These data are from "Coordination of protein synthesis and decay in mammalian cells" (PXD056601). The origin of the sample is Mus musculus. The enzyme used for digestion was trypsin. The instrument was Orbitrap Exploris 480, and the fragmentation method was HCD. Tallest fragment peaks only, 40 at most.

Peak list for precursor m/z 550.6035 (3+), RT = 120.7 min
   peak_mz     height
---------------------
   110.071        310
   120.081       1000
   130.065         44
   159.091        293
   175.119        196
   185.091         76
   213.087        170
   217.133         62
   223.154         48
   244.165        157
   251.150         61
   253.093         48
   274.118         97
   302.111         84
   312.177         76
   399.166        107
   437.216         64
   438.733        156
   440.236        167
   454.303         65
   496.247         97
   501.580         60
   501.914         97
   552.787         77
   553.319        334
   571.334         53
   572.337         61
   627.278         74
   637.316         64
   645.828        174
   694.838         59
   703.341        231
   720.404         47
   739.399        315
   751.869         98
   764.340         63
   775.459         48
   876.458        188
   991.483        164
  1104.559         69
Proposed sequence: FPDWLDHWLQHR
Assignment confidence: high
Modifications: none | Chemical formula: C79H104N22O18 | Monoisotopic mass: 1648.7899 Da | Mass error: -0.7 ppm | Observed mass: 1648.789 Da | Residues whose order the peaks leave open: none
Annotation:
  110.071 immonium H
  120.081 immonium F
  159.091 immonium W
  175.119 y1
  185.091 internal PD-CO
  213.087 internal PD
  217.133 a2
  253.093 internal DH
  274.118 internal DW-CO
  302.111 internal DW
  312.177 y2
  399.166 internal PDW
  438.733 y6(2+)
  440.236 y3
  496.247 y7(2+)
  501.580 y11(3+)
  501.914 y11(3+) M+1
  552.787 y8(2+)
  553.319 y4
  627.278 internal PDWLD
  637.316 y9-NH3(2+)
  645.828 y9(2+)
  703.341 y10(2+)
  739.399 y5
  751.869 y11(2+)
  764.340 internal PDWLDH
  876.458 y6
  991.483 y7
  1104.559 y8